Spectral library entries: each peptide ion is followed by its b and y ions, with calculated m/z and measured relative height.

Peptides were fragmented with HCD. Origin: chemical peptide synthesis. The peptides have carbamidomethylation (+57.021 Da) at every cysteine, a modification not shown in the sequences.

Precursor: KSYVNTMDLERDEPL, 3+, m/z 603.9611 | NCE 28
132.1019 2 y1
216.1343 1 b2
229.1547 56 y2
347.1819 5 b6++
379.1976 2 b3
436.2296 2 y7++
470.2157 3 b8++
478.2660 6 b4
592.3090 5 b5
629.3253 6 y5
669.3295 1 b11++
693.3566 23 b6
726.8430 11 b12++
758.3679 16 y6
791.3643 100 b13++
824.3971 2 b7
839.8907 5 b14++
871.4520 8 y7
939.4241 13 b8
986.4789 28 y8
1117.5194 2 y9

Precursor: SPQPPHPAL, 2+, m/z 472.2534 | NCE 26
132.1019 3 y1
185.0921 13 b2
203.1390 1 y2
300.1918 18 y3
313.1506 10 b3
322.6612 1 b6++
406.7061 8 b8++
410.2034 1 b4
428.7374 24 y8++
437.2507 5 y4
534.3035 8 y5
631.3562 100 y6
644.3151 12 b6
759.4148 11 y7
856.4676 1 y8

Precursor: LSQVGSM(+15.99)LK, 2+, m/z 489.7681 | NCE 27
147.1128 4 y1
201.1234 19 b2
260.1969 3 y2
276.1465 4 y5++
329.1819 20 b3
389.7100 16 y7++
407.2323 4 y3
428.2504 9 b4
433.2260 11 y8++
494.2643 10 y4
551.2858 100 y5
650.3542 73 y6
778.4128 28 y7
865.4448 39 y8

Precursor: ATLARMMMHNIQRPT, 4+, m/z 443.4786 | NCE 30
120.0655 7 y1
173.0921 19 b2
217.1183 10 y2
307.6847 1 y5++
373.2194 7 y3
433.2356 19 y7++
495.9127 30 y12+++
498.7558 2 y8++
501.2780 40 y4
518.9320 1 b13+++
522.2510 3 b9++
533.6074 100 y13+++
567.2900 67 y14+++
579.2725 1 b10++
614.3621 35 y5
629.7963 3 y10++
644.3549 1 b6
699.8438 1 b12++
728.4050 50 y6
743.3654 7 y12++
775.3953 1 b7
865.4639 6 y7
906.4358 1 b8
996.5043 1 y8

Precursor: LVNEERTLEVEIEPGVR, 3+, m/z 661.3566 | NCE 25
175.1190 2 y1
213.1598 19 b2
214.6344 4 y4++
327.2027 3 b3
331.2088 2 y3
335.6978 2 y6++
400.2191 1 y7++
421.7220 2 b7++
428.2616 38 y4
449.7533 3 y8++
456.2453 1 b4
478.2640 2 b8++
542.7853 15 b9++
557.3042 21 y5
592.3195 8 b10++
656.8408 14 b11++
670.3882 26 y6
699.3910 3 y12++
713.3828 2 b12++
763.9123 9 y13++
777.9041 1 b13++
799.4308 18 y7
828.4336 10 y14++
842.4366 2 b7
885.4550 100 y15++
898.4993 9 y8
934.9893 11 y16++
955.5208 5 b8
1027.5419 5 y9
1084.5634 14 b9
1183.6317 6 b10
1312.6743 6 b11

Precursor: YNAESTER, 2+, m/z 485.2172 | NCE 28
175.1190 16 y1
278.1135 48 b2
304.1616 2 y2
346.6641 1 y6++
349.1506 12 b3
403.6856 3 y7++
405.2092 8 y3
478.1932 3 b4
492.2412 58 y4
621.2839 32 y5
692.3210 100 y6
795.3156 4 b7
806.3639 32 y7

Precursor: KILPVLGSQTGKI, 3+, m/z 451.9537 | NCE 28
132.1019 14 y1
226.6652 1 b4++
242.1863 2 b2
260.1969 8 y2
273.6659 2 y5++
317.1819 3 y6++
317.2183 11 y3
332.7415 4 b6++
345.6927 2 y7++
355.2704 28 b3
361.2522 3 b7++
402.2347 6 y8++
404.7682 1 b8++
418.2660 23 y4
452.3231 29 b4
500.2953 4 y10++
546.3246 8 y5
547.8320 1 b11++
551.3915 100 b5
611.8795 2 b12++
633.3566 13 y6
664.4756 9 b6
690.3781 57 y7
721.4971 6 b7
803.4622 16 y8

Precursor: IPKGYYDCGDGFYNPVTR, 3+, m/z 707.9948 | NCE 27
175.1190 6 y1
211.1441 3 b2
236.6475 17 y4++
276.1666 9 y2
293.6690 4 y5++
339.2391 3 b3
375.2007 5 y6++
375.2350 5 y3
419.2107 1 b7++
448.7349 2 y7++
472.2878 90 y4
499.2260 3 b8++
527.7368 2 b9++
559.3239 4 b5
585.2502 14 b10++
586.3307 71 y5
613.7610 9 b11++
643.2852 3 y11++
687.2952 10 b12++
722.3872 6 b6
749.3940 100 y6
768.8268 3 b13++
825.8483 7 b14++
837.4141 13 b7
896.4625 16 y7
953.4839 29 y8
956.4202 3 y16++
997.4448 5 b8
1004.9465 14 y17++
1054.4662 5 b9
1068.5109 10 y9
1125.5323 10 y10
1169.4932 8 b10
1226.5146 13 b11
1285.5630 2 y11
1373.5830 12 b12
1536.6464 2 b13
1650.6893 2 b14

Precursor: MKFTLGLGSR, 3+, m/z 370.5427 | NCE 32
175.1190 34 y1
216.6319 5 y4++
260.1427 4 b2
262.1510 9 y2
311.1751 6 b5++
319.1725 100 y3
407.2112 2 b3
432.2565 20 y4
489.2780 59 y5
508.2588 6 b4
602.3621 5 y6
678.3643 3 b6
703.4097 5 y7
850.4781 3 y8

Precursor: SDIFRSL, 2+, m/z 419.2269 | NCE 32
132.1019 51 y1
203.0663 19 b2
219.1339 27 y2
522.3035 75 y4
619.3198 13 b5
635.3875 100 y5
706.3519 23 b6

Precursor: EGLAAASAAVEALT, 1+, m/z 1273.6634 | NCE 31
300.1554 46 b3
371.1925 47 b4
442.2296 44 b5
513.2667 13 b6
600.2988 84 b7
671.3359 100 b8
970.4840 20 b11

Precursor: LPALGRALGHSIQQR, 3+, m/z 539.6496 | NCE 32
175.1190 6 y1
211.1441 9 b2
282.1812 6 b3
384.7092 6 y6++
431.2361 6 y3
544.3202 7 y4
611.8418 21 y11++
631.3522 24 y5
668.3839 39 y12++
703.9024 100 y13++
752.4288 67 y14++
768.4111 3 y6
825.4326 3 y7
849.5305 3 b9

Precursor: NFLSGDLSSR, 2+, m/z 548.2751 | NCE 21
262.1186 70 b2
349.1830 5 y3
375.2027 54 b3
417.7194 6 y8++
462.2347 10 b4
491.2536 8 y9++
577.2940 4 y5
634.3155 31 y6
721.3475 100 y7
834.4316 87 y8